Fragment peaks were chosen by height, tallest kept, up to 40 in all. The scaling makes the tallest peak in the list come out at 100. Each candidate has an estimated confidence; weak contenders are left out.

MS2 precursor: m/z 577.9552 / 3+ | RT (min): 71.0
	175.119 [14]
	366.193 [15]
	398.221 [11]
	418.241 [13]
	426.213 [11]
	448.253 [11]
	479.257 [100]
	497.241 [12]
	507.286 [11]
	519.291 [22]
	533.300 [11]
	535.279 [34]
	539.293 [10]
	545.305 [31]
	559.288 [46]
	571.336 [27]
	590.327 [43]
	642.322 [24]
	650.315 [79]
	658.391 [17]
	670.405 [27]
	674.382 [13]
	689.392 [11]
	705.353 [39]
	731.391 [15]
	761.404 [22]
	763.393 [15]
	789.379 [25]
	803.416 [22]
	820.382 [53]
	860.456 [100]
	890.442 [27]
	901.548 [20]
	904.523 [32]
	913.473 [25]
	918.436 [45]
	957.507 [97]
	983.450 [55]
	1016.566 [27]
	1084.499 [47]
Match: HFLHLTYDDATAATR, probability 0.99
Mods: none
Molecular formula: C77H114N22O24
Calculated monoisotopic mass: 1730.8376 Da
Precursor error: +3.5 ppm
Matched intensity: 30%
Bond coverage: 10 of 14
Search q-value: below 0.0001
Source protein: RNA binding protein, putative (BN1205_041250, B9QR13)
Stretches of unproven order: H1-L3, A12-T14
Assignments: 175.119 y1, 398.221 b3, 418.241 y4, 507.286 a4, 519.291 y5, 535.279 b4, 590.327 y6, 705.353 y7, 731.391 b6-H2O, 789.379 y14-NH3++, 820.382 y8, 983.450 y9, 1084.499 y10

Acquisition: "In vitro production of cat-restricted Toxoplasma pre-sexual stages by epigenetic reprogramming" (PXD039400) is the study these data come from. Species in the dataset: Homo sapiens and Toxoplasma gondii RH. Conditions of this sample: strain: RH AP2XII-1 mAID / AP2XI-2 mAID; material: infected human foreskin fibroblast cells; genotype: AP2XII-1 and AP2XI-2 conditional double knockdown (auxin-inducible degron); treatment: indole-3-acetic acid (AP2 depletion); time: 48 h; medium: DMEM with 10% fetal bovine serum. The enzyme used for digestion was trypsin. For these measurements the instrument was Q Exactive HF.